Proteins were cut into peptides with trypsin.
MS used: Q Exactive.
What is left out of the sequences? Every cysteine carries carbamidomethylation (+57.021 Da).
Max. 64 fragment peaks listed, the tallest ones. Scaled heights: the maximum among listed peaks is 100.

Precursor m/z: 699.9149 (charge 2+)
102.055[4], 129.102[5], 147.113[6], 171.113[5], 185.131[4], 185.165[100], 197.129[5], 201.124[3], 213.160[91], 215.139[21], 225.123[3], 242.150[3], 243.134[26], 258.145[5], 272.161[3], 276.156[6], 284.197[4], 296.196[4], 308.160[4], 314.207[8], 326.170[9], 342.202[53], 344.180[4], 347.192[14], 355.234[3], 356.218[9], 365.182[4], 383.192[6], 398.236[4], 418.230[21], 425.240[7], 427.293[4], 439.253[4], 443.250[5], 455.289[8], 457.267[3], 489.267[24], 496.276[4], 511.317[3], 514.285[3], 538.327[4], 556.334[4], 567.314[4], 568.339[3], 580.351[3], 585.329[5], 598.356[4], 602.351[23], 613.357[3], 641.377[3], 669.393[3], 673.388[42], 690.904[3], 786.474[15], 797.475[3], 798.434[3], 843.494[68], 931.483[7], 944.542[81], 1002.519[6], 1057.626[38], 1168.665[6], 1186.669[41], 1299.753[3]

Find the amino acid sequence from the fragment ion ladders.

Neutral mass 1397.815 Da (precursor m/z 699.9149, 2+).

y ladder from the C-terminus, baseline water + proton = 19.018:
y1 147.113: +128.095 = K
y2 276.156: +129.043 = E
y3 347.192: +71.036 = A
y4 418.230: +71.038 = A
y5 489.267: +71.037 = A
y6 602.351: +113.084 = L/I
y7 673.388: +71.037 = A
y8 786.474: +113.086 = L/I
y9 843.494: +57.020 = G
y10 944.542: +101.048 = T
y11 1057.626: +113.084 = L/I
y12 1186.669: +129.043 = E
y13 1299.753: +113.084 = L/I
Gap between the last y ion and the whole peptide (MH+): 99.07 = V

b ladder, starting at 1.007 for a proton, read from the N-terminus:
b2 213.160: +212.153 = possibly L/I + V
b3 342.202: +129.042 = E
b4 455.289: +113.087 = L/I
b5 556.334: +101.045 = T
b6 613.357: +57.023 = G
b8 797.475: +184.118 = possibly A + L/I

Matched peptide: VLELTGLALAAAEK. Calculated mass: 1397.813 Da. These steps cannot tell L from I.

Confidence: 0.99
Peak labels: 102.055: Imm-E | 129.102: y1-H2O | 147.113: y1 | 171.113: int. GL | 185.165: a2 | 197.129: int. LT-H2O | 213.160: b2 | 215.139: int. LT | 225.123: int. LE-H2O | 242.150: int. GLA | 243.134: int. LE | 258.145: y2-H2O | 272.161: int. LTG | 276.156: y2 | 314.207: a3 | 326.170: int. ELT-H2O | 342.202: b3 | 344.180: int. ELT | 347.192: y3 | 355.234: int. GLAL | 356.218: int. LEL | 418.230: y4 | 427.293: a4 | 455.289: b4 | 457.267: int. LELT | 489.267: y5 | 538.327: b5-H2O | 556.334: b5 | 585.329: y6-NH3 | 602.351: y6 | 613.357: b6 | 641.377: y13-H2O 2+ | 673.388: y7 | 690.904: prec-H2O 2+ | 786.474: y8 | 797.475: b8 | 843.494: y9 | 944.542: y10 | 1057.626: y11 | 1168.665: y12-H2O | 1186.669: y12 | 1299.753: y13